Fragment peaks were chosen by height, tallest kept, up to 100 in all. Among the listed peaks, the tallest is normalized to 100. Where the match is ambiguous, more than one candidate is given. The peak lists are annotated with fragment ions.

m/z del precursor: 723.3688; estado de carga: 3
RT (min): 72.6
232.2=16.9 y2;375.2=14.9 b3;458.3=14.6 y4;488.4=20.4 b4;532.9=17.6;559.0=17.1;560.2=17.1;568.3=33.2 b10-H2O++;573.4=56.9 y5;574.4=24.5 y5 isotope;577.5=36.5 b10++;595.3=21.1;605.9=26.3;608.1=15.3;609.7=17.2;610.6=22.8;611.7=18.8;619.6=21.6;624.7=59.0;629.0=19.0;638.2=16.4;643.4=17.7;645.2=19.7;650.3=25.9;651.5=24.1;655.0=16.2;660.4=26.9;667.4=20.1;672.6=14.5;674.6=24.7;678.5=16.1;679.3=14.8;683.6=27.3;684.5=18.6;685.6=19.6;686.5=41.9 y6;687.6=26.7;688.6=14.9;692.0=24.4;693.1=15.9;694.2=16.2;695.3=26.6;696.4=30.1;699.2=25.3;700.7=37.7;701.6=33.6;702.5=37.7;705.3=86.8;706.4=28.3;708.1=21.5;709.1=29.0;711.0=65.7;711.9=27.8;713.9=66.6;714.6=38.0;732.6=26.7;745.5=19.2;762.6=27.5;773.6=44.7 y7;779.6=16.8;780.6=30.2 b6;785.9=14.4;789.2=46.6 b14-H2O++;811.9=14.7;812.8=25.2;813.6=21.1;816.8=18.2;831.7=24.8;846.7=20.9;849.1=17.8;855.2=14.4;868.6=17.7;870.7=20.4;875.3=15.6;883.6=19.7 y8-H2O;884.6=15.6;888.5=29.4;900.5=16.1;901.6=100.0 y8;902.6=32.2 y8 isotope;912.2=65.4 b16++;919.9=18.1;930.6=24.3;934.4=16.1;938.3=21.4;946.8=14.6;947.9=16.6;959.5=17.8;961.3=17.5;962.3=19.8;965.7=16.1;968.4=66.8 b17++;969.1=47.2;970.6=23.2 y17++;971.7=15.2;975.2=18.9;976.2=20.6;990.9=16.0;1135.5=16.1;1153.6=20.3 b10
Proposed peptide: INM(+15.99)IYEGTNTIQSLDLLGR selected as M+1, 80%; or INM(+15.99)IYEGTN(+0.98)TIQSLDLLGR, 5%
Observed mass: 2167.085 Da (M+1 peak)

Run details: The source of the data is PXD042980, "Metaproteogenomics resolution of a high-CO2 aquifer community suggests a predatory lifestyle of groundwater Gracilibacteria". Sample details: organism: groundwater microbial community; material: filtered groundwater biomass; setting: high-CO2 cold-water geyser groundwater; extract: SDS protein extract, in-gel tryptic digest. The proteins underwent trypsin digestion. Instrument and fragmentation method: LTQ Orbitrap Elite, CID. The fragment scans are low resolution (about ±0.5 m/z).